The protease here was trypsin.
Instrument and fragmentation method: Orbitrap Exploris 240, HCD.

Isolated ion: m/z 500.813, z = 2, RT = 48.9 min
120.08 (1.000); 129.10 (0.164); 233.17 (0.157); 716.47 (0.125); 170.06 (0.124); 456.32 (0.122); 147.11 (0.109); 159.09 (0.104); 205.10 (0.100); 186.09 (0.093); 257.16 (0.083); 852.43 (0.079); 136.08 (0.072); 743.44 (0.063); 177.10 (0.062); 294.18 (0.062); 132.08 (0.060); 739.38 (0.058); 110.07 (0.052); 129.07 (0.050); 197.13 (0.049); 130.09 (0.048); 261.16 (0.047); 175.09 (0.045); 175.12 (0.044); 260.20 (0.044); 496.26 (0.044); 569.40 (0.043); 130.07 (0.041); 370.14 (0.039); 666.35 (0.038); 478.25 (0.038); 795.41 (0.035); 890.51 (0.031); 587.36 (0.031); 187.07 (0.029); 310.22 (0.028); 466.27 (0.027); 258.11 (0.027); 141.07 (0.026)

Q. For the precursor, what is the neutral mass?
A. Evaluating 2 × (m/z − 1.00728) gives 999.611 Da.

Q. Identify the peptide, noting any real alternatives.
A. AGGVFLPVIK (99%)

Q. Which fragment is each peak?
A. imm F (120.08), y1-H2O (129.10), int. FL-CO (233.17), y6 (716.47), y4 (456.32), y1 (147.11), b3 (186.09), b2 (129.07), int. PV (197.13), y1-NH3 (130.09), int. FL (261.16), y2 (260.20), y5 (569.40), int. LPV (310.22)

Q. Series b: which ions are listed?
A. b2 and b3.

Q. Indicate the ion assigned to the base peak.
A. m/z: 120.08 | Ion: imm F | Description: the immonium ion of phenylalanine

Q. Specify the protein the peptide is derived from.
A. Dicarboxylate transporter 2.2, chloroplastic (DIT2-2, Q9FMF8), residues 220 to 229; the same sequence is also encoded elsewhere (other genes: 2).

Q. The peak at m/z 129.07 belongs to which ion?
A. The signal at m/z 129.07 corresponds to b2, namely the first 2 residues (AG), charge 1+.